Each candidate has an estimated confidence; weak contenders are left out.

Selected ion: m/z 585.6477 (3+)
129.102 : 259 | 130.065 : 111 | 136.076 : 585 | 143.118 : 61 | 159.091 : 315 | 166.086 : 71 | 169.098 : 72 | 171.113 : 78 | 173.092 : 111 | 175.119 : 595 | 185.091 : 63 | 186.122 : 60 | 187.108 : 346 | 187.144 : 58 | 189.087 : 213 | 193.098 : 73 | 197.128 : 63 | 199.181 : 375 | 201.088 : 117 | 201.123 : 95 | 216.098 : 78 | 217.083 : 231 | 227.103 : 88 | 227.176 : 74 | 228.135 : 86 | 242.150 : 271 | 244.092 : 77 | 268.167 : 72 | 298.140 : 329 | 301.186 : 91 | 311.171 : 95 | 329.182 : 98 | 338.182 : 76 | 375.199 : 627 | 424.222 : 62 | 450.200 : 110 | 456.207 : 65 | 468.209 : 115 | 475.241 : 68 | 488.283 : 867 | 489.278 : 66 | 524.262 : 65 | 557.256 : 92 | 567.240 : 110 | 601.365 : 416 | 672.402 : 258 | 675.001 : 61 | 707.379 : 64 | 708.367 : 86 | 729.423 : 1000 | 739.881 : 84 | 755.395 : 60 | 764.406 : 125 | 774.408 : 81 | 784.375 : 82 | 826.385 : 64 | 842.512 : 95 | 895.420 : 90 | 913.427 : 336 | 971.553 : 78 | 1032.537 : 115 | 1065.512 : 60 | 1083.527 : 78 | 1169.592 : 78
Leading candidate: AGLSPASEAELGALIAER
Posterior probability: 99%
Other candidates: none
Calculated mass: 1753.9210 Da; Bonds covered: 10 of 17; Source protein: FAD linked oxidase domain protein (Pden_4398, A1BAB8); Location: 9-26; Taxon: Paracoccus denitrificans
Peaks accounted for: 175.119 -> y1 | 375.199 -> y3 | 488.283 -> y4 | 601.365 -> y5 | 301.186 -> y5++ | 672.402 -> y6 | 729.423 -> y7 | 842.512 -> y8 | 971.553 -> y9 | 242.150 -> b3 | 329.182 -> b4 | 784.375 -> b9 | 913.427 -> b10 | 1083.527 -> b12 | 311.171 -> b4-H2O | 895.420 -> b10-H2O | 1065.512 -> b12-H2O | 143.118 -> int GL-CO | 169.098 -> int PA | 171.113 -> int GL | 173.092 -> int EA-CO | 185.091 -> int SP | 189.087 -> int SE-CO | 199.181 -> int LI-CO | 201.088 -> int EA | 201.123 -> int LS | 217.083 -> int SE | 227.176 -> int LI | 456.207 -> int PASEA

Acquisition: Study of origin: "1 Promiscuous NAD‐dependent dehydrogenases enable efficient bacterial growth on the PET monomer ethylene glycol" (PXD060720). The sample was sourced from Paracoccus denitrificans SD1. The sample: material: cells. Protein cleavage by trypsin. Fragmentation by HCD; spectra measured on Orbitrap Exploris 480.